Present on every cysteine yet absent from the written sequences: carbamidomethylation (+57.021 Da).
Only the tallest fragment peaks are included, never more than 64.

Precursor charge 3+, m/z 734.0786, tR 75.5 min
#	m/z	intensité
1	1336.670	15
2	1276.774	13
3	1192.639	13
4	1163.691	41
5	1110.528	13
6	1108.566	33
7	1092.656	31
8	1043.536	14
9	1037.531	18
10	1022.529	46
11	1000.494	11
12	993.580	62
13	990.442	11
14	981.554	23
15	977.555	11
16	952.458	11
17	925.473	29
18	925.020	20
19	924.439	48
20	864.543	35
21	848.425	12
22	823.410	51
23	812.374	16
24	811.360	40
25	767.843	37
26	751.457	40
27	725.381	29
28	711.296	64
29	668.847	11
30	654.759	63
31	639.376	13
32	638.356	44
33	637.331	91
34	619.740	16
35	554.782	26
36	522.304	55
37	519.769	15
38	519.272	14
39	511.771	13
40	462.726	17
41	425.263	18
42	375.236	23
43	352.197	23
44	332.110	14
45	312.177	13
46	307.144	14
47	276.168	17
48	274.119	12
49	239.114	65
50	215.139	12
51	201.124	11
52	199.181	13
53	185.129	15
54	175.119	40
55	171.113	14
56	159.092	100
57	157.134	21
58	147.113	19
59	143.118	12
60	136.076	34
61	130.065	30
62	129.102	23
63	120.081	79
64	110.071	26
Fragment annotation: imm(H) = 110.071, y1 = 175.119, b2 = 239.114, y2 = 312.177, int(SED) = 332.110, b3 = 352.197, y3 = 425.263, b8^2 = 462.726, b9^2 = 519.272, b10^2 = 554.782, b12^2 = 668.847, b13^2 = 725.381, y6 = 751.457, b7 = 811.360, y7 = 864.543, b8 = 924.439, y16^2 = 925.020, y17^2 = 981.554, y8 = 993.580, b9 = 1037.531, y9 = 1092.656, b10 = 1108.566, y10 = 1163.691, y11 = 1276.774, b12 = 1336.670
Likeliest peptide: THISEDQLLAVELLNVLHR (prob. 0.90)
Modified residues: none
Calculated mass: 2199.2012 Da
Share of listed intensity explained: 39%
Backbone bonds with an ion: 12 of 18
Precursor neutral mass: 2199.214 Da
Order not shown by the fragments: T1-H2, S4-Q7, L14-V16

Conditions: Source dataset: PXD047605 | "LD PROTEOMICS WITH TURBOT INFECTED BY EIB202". Species: Scophthalmus maximus. Experimental condition: material: liver lipid droplets; time: 48 hours post-injection; treatment: PBS injection (control). Proteins were cut into peptides with trypsin. Acquisition: HCD on Q Exactive HF.